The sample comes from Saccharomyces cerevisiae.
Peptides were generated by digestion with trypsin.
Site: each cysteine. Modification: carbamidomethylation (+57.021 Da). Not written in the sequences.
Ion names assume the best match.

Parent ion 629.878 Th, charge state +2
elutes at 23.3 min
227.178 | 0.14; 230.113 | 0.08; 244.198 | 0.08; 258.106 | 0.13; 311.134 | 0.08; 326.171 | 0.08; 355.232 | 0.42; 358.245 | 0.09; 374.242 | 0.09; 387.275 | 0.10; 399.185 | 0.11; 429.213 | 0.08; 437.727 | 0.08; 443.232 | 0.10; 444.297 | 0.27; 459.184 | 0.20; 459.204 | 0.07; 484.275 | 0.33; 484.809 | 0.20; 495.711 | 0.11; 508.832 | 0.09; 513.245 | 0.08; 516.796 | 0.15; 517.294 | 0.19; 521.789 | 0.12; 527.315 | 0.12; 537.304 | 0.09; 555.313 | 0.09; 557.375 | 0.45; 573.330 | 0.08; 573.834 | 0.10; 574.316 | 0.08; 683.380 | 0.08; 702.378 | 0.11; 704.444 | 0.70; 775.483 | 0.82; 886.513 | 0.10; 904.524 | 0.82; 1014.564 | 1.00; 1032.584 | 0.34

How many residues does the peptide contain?
Length: 11 residues.

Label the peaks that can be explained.
- 387.275: y3 +LVR
- 444.297: y4 +G
- 557.375: y5 +L
- 704.444: y6 +F
- 775.483: y7 +A
- 904.524: y8 +E
- 1032.584: y9 +Q
- 516.796: y9^2
- 573.330: y10^2 +L
- 227.178: b2 +LL
- 355.232: b3 +Q
- 484.275: b4 +E
- 555.313: b5 +A
- 702.378: b6 +F
- 886.513: y8-H2O
- 1014.564: y9-H2O
- 537.304: b5-H2O
- 527.315: a5
- 230.113: int QE-CO
- 258.106: int QE
- 517.294: y9^2 M+1
- 573.834: y10^2 M+1

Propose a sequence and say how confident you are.
LLQEAFLGLVR
Confidence: 99%
Not ruled out: none in contention

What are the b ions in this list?
b2, b3, b4, b5 and b6.

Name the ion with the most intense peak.
m/z 1014.564 is y9-H2O: the last 9 residues (QEAFLGLVR), charge 1+ after loss of water.

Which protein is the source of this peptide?
Vacuolar protein sorting-associated protein 8 (VPS8, P39702), residues 1103 to 1113.

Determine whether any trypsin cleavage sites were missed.
None were missed.